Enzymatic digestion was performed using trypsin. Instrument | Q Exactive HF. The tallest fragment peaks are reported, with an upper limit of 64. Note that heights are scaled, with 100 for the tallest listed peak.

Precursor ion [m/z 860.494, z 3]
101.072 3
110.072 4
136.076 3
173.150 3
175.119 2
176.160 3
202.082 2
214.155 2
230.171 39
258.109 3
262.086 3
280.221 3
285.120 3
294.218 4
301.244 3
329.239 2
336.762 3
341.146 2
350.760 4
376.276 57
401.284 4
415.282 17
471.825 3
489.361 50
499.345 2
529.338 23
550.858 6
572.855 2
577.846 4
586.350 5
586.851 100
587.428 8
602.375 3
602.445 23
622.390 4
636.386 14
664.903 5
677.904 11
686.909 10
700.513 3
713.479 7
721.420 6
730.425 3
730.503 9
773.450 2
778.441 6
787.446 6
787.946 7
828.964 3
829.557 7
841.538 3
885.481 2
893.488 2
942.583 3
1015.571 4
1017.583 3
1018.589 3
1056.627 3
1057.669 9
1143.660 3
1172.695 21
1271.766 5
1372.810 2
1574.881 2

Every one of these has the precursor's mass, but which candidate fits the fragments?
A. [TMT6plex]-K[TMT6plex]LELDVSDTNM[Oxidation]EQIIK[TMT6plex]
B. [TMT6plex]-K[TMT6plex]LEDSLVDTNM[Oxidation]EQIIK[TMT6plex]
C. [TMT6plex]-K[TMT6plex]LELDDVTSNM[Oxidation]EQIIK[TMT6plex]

[TMT6plex]-K[TMT6plex]LELDDVTSNM[Oxidation]EQIIK[TMT6plex], choice C. Compare the matched b and y ions: 16 for A, 14 for B and 21 for C.

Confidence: near certain
Fragment annotation: 101.072 = imm. Q | 202.082 = SN internal | 230.171 = whole tag | 258.109 = EQ internal | 262.086 = NM[Oxidation] internal | 294.218 = b1++ | 350.760 = b2++ | 376.276 = y1 | 415.282 = b3++ | 471.825 = b4++ | 489.361 = y2 | 529.338 = b5++ | 577.846 = b6-H2O++ | 586.851 = b6++ | 587.428 = b1 | 602.445 = y3 | 636.386 = b7++ | 677.904 = b8-H2O++ | 686.909 = b8++ | 700.513 = b2 | 713.479 = y4-NH3 | 721.420 = b9-H2O++ | 730.425 = b9++ | 730.503 = y4 | 778.441 = b10-H2O++ | 787.446 = b10++ | 787.946 = b10++ isotope | 829.557 = b3 | 841.538 = y5-H2O | 942.583 = y6-CH4SO | 1056.627 = y7-CH4SO | 1057.669 = b5 | 1143.660 = y8-CH4SO | 1172.695 = b6 | 1271.766 = b7 | 1372.810 = b8